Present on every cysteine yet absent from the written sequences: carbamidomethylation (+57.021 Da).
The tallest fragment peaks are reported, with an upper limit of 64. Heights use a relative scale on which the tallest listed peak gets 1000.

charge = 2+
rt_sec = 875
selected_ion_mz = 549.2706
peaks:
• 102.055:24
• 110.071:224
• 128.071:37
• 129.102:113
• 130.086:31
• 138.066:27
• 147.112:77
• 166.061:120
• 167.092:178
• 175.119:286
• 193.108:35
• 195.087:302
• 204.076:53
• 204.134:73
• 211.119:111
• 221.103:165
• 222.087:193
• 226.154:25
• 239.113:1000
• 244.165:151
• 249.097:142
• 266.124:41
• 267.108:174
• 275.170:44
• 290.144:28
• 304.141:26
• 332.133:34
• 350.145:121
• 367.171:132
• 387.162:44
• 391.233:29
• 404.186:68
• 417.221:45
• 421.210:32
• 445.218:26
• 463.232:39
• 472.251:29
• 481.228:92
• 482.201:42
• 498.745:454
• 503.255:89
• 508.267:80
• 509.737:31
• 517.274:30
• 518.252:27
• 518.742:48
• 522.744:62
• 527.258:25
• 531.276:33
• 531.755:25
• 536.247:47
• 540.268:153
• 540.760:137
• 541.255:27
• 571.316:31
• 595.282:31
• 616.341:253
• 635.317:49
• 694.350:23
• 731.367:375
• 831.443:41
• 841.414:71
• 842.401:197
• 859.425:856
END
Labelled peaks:
175.119: y1 +R
290.144: y2 +D
404.186: y3 +N
503.255: y4 +V
616.341: y5 +L
731.367: y6 +D
859.425: y7 +Q
498.745: y8++ +H
239.113: b2 +TH
367.171: b3 +Q
482.201: b4 +D
595.282: b5 +L
694.350: b6 +V
387.162: y3-NH3
841.414: y7-H2O
842.401: y7-NH3
421.210: y7-H2O++
221.103: b2-H2O
350.145: b3-NH3
211.119: a2
540.268: p-H2O++
540.760: p-NH3++
266.124: internal-HQ
110.071: immonium H
First choice: THQDLVNDR
Posterior probability: 99%
Formula: C44H72N16O17; Calculated monoisotopic mass: 1096.5261 Da; Precursor mass error: +0.5 ppm; Backbone bonds with an ion: 8 of 8; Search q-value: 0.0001; Protein match: Protein transport protein SEC23 (AXG93_2884s1070, A0A176WLJ7); Residues: 331-339; Protein's organism: Marchantia polymorpha; Neutral mass: 1096.527 Da; Order not shown by the fragments: none

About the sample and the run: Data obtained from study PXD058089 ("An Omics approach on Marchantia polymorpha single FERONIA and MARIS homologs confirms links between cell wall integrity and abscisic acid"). Source organism: Marchantia polymorpha. Sample details: run type: fraction series; material: thallus with rhizoids; pooled conditions: Tak-1, Tak-2, Mpfer-1, Mpmri-1; extract: strong cation exchange fractionation; fraction: SCX fraction 7. Cleavage enzyme: trypsin. Instrument and fragmentation method: Q Exactive Plus, HCD.